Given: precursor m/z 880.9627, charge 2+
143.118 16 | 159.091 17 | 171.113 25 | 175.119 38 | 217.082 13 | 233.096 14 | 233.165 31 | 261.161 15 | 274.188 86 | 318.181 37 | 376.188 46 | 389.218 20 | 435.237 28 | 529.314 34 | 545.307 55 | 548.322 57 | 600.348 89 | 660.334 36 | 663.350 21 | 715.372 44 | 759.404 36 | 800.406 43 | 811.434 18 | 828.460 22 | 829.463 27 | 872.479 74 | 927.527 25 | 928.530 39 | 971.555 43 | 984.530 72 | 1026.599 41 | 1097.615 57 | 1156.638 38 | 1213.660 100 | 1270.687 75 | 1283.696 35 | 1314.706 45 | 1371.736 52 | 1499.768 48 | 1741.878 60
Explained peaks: 175.119 y1+; 274.188 y2+; 389.218 y3+; 545.307 y5+; 660.334 y6+; 759.404 y7+; 872.479 y8+; 971.555 y9+; 1156.638 y11+; 1213.660 y12+; 1314.706 y13+; 261.161 b2+; 376.188 b3+; 233.165 a2+
Sequence: LFDATGGQVLVDGVDVR
Chance of being right: 99%
Elemental formula: C77H125N21O26
Precursor mass error: +0.2 ppm
Bonds covered: 13 of 16
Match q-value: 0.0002
Source protein: ABC transporter ATP-binding protein (SRIMR7_16585, A0ABY3Z148)
Protein's organism: Streptomyces rimosus
Order taken from the database: L1-F2, G7-Q8, G13-V14

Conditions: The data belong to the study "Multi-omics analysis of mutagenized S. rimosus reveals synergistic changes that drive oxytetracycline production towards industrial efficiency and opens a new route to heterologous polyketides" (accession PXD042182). Species of origin: Streptomyces rimosus subsp. rimosus. Recorded for this sample: material: cells. Digestion was done with trypsin. For these measurements the instrument was Q Exactive HF. Multiply charged fragments may be listed at their singly charged m/z, since the data were charge-deconvoluted.